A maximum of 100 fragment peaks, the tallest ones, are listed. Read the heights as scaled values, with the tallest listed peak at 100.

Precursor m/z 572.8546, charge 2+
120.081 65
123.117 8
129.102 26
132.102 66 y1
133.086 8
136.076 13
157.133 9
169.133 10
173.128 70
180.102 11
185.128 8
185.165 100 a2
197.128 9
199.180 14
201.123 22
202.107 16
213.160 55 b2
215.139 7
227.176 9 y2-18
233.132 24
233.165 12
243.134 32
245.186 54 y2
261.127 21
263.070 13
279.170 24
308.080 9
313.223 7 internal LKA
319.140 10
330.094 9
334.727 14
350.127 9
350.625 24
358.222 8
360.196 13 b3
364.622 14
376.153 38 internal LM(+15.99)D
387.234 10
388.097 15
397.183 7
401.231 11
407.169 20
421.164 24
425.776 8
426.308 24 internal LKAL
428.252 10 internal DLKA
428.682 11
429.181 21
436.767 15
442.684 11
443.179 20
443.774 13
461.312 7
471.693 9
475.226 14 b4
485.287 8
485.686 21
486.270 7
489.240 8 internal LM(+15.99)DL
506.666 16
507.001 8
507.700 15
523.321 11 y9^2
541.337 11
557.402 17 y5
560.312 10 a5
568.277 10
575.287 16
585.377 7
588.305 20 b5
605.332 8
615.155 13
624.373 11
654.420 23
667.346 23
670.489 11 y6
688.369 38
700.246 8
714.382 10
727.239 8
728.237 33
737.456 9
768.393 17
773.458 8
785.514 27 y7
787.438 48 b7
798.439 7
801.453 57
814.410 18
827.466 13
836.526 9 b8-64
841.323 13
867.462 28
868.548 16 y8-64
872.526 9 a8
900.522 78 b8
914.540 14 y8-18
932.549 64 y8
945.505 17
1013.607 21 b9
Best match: VLM(+15.99)DLKALLL, probability 99%
Molecular formula: C53H97N11O14S
Monoisotopic mass: 1143.6937 Da
Share of listed intensity explained: 39%
Observed mass: 1143.695 Da
Order not fixed by the main ion series: K6-A7
Likely co-fragmented peptide: SLFEKYVFI/2 at m/z 573.32, with b2 201.12, y2 279.17, b5 605.33, b6 768.39, y6 798.44, b7 867.46, y7 945.51

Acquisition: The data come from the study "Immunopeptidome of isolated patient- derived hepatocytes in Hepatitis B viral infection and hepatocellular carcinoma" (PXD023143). Species: Homo sapiens. Experimental condition: extract: HLA-I bound peptides (immunoprecipitation). Prep note: protease digestion skipped. Spectra from Orbitrap Fusion Lumos, fragmentation method HCD.